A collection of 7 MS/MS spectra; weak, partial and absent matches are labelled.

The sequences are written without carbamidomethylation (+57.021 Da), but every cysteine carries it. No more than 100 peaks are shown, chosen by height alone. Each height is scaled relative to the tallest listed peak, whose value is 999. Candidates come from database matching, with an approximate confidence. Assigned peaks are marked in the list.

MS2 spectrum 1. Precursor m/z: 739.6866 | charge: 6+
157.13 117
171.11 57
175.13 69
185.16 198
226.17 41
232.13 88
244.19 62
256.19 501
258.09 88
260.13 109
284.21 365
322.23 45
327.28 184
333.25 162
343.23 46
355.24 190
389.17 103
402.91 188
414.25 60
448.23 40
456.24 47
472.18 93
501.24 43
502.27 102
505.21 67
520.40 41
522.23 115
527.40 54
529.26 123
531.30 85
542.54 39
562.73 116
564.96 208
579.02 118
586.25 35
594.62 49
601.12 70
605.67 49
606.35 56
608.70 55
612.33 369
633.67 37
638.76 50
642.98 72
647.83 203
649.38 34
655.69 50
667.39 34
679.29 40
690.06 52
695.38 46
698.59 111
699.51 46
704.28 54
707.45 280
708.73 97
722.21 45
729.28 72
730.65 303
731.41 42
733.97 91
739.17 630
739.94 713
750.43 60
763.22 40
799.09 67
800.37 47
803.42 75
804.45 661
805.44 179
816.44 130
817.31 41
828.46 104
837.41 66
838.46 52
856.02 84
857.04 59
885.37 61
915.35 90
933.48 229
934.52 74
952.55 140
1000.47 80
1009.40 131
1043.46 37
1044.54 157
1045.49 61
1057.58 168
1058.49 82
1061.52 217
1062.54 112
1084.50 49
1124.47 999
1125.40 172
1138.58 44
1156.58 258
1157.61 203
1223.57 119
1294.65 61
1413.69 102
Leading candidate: no peptide assigned

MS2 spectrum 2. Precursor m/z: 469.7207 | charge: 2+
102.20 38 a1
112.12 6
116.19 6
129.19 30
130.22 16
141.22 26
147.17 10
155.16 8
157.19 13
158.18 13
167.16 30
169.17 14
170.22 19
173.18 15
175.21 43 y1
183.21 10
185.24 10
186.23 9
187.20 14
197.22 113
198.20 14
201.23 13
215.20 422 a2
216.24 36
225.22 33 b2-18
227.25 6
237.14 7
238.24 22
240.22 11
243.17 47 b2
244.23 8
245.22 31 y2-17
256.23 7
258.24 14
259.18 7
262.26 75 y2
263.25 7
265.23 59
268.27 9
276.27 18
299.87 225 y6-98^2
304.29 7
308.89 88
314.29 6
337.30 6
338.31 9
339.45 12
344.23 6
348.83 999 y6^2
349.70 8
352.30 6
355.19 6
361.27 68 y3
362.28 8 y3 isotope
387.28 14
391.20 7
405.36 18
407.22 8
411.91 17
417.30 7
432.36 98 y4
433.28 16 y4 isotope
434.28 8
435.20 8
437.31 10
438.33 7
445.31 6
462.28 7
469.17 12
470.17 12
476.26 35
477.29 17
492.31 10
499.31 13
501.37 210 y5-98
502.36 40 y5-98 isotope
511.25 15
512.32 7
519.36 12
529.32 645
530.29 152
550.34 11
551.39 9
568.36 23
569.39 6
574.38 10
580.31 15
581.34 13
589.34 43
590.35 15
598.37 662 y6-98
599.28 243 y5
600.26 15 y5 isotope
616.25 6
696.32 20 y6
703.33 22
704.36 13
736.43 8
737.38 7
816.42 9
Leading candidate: ELPS[Phospho]AVSR - 99%
PTMs: phosphorylation on S4
Monoisotopic mass: 937.4270 Da
Matched intensity: 62%
Cleavages seen: 6 of 7

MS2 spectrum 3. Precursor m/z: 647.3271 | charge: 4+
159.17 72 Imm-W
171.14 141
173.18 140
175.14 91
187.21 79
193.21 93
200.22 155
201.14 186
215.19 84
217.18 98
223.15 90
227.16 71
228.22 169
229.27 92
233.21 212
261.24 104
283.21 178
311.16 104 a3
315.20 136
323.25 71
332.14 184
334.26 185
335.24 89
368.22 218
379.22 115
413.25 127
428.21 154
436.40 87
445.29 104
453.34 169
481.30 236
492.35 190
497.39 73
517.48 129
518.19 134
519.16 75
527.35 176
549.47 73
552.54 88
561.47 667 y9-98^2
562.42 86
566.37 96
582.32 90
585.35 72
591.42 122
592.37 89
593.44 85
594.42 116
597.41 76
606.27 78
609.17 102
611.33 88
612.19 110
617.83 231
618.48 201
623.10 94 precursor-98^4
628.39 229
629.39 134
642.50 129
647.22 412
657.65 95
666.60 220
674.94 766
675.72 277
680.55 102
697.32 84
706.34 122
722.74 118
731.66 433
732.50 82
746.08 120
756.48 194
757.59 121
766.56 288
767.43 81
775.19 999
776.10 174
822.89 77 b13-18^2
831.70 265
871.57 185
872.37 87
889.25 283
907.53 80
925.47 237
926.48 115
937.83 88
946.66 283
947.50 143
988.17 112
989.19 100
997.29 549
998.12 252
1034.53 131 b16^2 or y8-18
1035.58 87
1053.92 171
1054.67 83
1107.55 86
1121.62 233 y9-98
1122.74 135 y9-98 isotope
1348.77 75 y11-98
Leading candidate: KPLTRWLMNVQS[Phospho]QLYEERSK - 35%; KPLT[Phospho]RWLMNVQSQLYEERSK - 20%; KPLTRWLMNVQSQLYEERS[Phospho]K - 15%; other - 30%
Positional isomers that this scan does not fully resolve.

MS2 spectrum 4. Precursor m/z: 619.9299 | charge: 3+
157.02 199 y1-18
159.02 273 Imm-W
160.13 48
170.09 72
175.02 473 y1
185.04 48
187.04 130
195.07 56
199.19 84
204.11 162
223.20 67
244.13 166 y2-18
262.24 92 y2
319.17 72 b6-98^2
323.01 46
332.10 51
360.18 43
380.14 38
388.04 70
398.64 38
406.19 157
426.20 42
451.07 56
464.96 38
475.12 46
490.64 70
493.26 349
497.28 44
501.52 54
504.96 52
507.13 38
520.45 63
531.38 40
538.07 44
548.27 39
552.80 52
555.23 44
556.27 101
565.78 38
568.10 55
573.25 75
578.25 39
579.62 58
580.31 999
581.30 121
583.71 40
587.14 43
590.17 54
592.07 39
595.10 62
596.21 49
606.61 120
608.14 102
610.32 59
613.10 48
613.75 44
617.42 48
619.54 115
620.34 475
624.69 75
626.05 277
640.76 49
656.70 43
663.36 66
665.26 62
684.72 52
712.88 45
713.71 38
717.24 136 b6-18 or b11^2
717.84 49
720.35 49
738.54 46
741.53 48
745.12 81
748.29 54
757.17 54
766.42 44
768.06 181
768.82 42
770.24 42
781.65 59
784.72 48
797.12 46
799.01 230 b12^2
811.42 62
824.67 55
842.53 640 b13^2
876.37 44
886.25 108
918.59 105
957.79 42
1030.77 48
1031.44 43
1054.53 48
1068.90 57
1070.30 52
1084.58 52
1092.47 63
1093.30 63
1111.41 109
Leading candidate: QT[Phospho]RGDPY[Phospho]VVWAYSR - 55%; QTRGDPY[Phospho]VVWAY[Phospho]SR - 10%; QTRGDPY[Phospho]VVWAYS[Phospho]R - 5%; other - 30%
Positional isomers that this scan does not fully resolve.

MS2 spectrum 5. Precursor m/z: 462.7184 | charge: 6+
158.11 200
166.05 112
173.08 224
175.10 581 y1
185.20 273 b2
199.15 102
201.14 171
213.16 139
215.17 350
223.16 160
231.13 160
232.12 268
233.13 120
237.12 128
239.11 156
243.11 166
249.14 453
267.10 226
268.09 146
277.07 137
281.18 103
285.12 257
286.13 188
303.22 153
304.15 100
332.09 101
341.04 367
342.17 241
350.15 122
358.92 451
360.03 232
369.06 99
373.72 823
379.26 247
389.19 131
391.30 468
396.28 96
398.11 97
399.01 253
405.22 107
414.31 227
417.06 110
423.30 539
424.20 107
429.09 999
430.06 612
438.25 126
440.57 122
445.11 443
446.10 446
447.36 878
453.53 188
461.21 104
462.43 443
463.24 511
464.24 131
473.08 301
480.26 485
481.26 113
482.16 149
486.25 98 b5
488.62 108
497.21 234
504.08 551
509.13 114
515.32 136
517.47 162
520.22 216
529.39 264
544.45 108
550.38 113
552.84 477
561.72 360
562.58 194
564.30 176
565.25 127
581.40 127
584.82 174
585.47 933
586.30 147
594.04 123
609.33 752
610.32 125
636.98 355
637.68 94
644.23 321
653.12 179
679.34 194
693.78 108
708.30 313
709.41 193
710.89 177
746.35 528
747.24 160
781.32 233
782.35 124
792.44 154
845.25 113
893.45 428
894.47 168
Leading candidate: AIDDAAAGKPFDT[Phospho]SLLET[Phospho]LEGLAHR - 50%; AIDDAAAGKPFDTS[Phospho]LLET[Phospho]LEGLAHR - 35%; AIDDAAAGKPFDT[Phospho]S[Phospho]LLETLEGLAHR - 10%
Positional isomers that this scan does not fully resolve.

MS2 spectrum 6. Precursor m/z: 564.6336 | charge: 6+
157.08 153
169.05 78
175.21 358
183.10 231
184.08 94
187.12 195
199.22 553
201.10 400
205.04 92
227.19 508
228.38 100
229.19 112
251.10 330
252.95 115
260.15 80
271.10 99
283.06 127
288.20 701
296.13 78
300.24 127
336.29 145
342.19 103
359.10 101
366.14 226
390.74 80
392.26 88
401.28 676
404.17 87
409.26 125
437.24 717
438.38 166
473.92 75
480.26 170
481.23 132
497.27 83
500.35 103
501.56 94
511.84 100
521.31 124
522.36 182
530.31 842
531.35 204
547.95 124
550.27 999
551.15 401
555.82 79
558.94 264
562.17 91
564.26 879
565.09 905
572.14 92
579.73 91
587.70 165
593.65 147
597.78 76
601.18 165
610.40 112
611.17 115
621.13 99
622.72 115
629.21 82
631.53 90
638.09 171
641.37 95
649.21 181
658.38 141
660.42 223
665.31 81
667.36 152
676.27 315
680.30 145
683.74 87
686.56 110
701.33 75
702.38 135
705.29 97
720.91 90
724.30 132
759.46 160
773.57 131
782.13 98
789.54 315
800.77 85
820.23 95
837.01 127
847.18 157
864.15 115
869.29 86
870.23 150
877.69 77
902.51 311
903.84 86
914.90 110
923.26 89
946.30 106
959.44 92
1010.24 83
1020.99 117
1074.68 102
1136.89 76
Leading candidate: none found

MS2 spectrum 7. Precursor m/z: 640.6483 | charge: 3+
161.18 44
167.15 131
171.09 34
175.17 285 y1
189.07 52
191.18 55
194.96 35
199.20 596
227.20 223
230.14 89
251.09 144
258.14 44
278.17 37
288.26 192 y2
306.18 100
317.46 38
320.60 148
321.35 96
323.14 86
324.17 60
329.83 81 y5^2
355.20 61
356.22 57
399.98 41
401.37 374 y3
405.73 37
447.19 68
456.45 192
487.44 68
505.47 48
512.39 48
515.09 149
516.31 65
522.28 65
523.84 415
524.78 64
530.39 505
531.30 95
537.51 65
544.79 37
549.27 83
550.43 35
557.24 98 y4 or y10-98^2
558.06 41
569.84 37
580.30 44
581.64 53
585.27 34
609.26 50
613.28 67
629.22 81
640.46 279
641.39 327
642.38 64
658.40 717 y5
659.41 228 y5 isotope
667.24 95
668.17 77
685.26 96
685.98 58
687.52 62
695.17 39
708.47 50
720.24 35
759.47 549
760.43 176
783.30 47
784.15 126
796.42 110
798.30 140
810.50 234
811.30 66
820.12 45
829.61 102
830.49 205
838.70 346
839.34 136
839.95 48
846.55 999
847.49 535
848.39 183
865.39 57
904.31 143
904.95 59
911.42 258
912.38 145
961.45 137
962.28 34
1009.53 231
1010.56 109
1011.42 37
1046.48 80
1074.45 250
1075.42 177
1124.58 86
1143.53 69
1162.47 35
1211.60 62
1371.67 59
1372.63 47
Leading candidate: MT[Phospho]RIQVGS[Phospho]TQTRLLR - 25%; MT[Phospho]RIQVGST[Phospho]QTRLLR - 25%; MTRIQVGS[Phospho]T[Phospho]QTRLLR - 20%; MT[Phospho]RIQVGSTQT[Phospho]RLLR - 10%; other - 20%
Positional isomers that this scan does not fully resolve.

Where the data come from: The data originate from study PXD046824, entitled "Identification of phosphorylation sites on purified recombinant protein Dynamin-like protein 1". Origin (species): Homo sapiens. SDS-PAGE gel bands reduced (TCEP), alkylated (iodoacetamide), in-gel trypsin digested; nanoAcquity UPLC on CSH C18, 60 min gradient; Orbitrap Fusion top-speed DDA, Orbitrap MS1 at 240,000, HCD with ion trap MS/MS. Data acquired on Orbitrap Fusion. Expect fragment mass errors of up to 0.5 m/z.